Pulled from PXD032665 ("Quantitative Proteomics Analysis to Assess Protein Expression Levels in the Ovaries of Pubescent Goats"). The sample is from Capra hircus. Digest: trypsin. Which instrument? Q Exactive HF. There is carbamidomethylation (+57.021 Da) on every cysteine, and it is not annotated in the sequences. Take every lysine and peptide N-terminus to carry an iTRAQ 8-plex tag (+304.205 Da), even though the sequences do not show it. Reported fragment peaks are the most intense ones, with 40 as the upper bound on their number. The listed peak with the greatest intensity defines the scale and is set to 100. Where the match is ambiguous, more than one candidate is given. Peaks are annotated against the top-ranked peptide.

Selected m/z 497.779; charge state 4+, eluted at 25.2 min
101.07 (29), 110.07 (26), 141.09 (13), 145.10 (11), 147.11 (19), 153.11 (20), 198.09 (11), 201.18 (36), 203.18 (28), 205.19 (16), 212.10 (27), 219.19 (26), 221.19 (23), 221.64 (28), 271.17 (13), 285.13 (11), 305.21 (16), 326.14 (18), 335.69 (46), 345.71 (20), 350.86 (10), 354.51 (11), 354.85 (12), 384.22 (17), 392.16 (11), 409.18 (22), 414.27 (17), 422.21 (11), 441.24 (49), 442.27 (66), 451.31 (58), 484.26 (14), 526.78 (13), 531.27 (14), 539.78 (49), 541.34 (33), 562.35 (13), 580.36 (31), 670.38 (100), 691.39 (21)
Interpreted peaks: 451.31 y(1) | 580.36 y(2) | 442.27 b(1) | 221.64 b(1) 2+ | 541.34 b(2) | 271.17 b(2) 2+ | 670.38 b(3) | 335.69 b(3) 2+ | 384.22 b(4) 2+ | 441.24 b(5) 2+ | 562.35 y(2)-H2O | 691.39 y(3)-NH3 | 345.71 y(3)-H2O 2+ | 539.78 b(7)-H2O 2+ | 414.27 a(1) | 212.10 internal PN | 326.14 internal PNN | 101.07 imm(Q) | 110.07 imm(H) | 305.21 intact tag
Possible peptides: {"HVEPNNTAIQEK": "99%"}
PTMs: only the fixed ones; Chemical formula: C72[13C]14H142N24[15N]2O27; Monoisotopic mass: 1987.0948 Da; Matched intensity: 67%; Bond coverage: 7 of 11; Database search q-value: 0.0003; Protein: Hydroxyacylglutathione hydrolase, mitochondrial (HAGH, A0A8C2RYG1); Residues: 266-277; Taxon: Capra hircus